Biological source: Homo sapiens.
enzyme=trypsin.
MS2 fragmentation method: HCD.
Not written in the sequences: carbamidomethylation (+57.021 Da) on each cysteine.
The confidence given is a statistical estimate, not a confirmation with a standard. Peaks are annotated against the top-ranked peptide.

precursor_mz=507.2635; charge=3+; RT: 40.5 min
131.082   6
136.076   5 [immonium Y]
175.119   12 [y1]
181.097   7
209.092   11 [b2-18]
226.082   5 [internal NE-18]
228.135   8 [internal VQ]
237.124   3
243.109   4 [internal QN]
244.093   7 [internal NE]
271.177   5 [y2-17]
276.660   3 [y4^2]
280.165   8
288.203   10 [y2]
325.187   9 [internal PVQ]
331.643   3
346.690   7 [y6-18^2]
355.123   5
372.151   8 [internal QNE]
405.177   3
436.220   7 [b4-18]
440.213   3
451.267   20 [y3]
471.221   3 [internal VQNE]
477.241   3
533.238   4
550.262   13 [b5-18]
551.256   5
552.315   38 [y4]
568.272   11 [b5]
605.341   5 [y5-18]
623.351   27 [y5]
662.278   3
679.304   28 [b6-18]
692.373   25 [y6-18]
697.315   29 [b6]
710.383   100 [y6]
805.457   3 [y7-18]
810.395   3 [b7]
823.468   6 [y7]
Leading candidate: EPVQNEISATYIR 0.99
Mods: none | Monoisotopic mass: 1518.7678 Da | Error: +0.6 ppm | Matched intensity: 89% | From protein: Nicotinamide/nicotinic acid mononucleotide adenylyltransferase 3 (NMNAT3, Q96T66) | Species: Homo sapiens | Observed mass: 1518.769 Da | Residues the ladder does not order: E1-N5